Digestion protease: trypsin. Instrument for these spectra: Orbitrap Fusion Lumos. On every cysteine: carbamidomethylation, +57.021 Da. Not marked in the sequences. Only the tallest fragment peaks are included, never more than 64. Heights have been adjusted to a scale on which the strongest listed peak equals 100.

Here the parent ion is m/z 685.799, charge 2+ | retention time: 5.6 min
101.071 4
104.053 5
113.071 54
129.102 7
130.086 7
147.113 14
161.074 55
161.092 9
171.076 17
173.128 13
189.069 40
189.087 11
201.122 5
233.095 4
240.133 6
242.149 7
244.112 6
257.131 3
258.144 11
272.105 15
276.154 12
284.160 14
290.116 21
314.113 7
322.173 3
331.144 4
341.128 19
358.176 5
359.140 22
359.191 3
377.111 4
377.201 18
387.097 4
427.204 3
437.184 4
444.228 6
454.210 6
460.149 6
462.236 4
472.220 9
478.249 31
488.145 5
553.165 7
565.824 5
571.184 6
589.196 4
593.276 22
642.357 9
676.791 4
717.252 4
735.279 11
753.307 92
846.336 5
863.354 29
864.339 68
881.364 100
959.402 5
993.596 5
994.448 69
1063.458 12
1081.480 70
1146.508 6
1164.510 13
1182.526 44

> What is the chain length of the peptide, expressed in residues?
Residues: 12.

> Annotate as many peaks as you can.
- imm. Q, 101.071
- imm. M, 104.053
- y1-H2O, 129.102
- y1-NH3, 130.086
- y1, 147.113
- a2, 161.074
- internal TS-CO, 161.092
- internal TS-H2O, 171.076
- internal SL-CO, 173.128
- b2, 189.069
- internal TS, 189.087
- internal SL, 201.122
- internal MT, 233.095
- internal LQ, 242.149
- y2-H2O, 258.144
- b3-H2O, 272.105
- y2, 276.154
- b3, 290.116
- b4-H2O, 359.140
- y3-H2O, 359.191
- internal CDT, 377.111
- y3, 377.201
- b5-H2O, 472.220
- y4, 478.249
- y5, 593.276
- p-H2O²⁺, 676.791
- y6, 753.307
- y7-H2O, 863.354
- y7-NH3, 864.339
- y7, 881.364
- y8, 994.448
- y9, 1081.480
- y10-H2O, 1164.510
- y10, 1182.526

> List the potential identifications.
GMTSLQCDTTEK - very strong

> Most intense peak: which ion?
That peak, m/z 881.364, is y7: the last 7 residues (QCDTTEK), charge 1+.

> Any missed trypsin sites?
None.

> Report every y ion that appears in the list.
y1, y2, y3, y4, y5, y6, y7, y8, y9 and y10.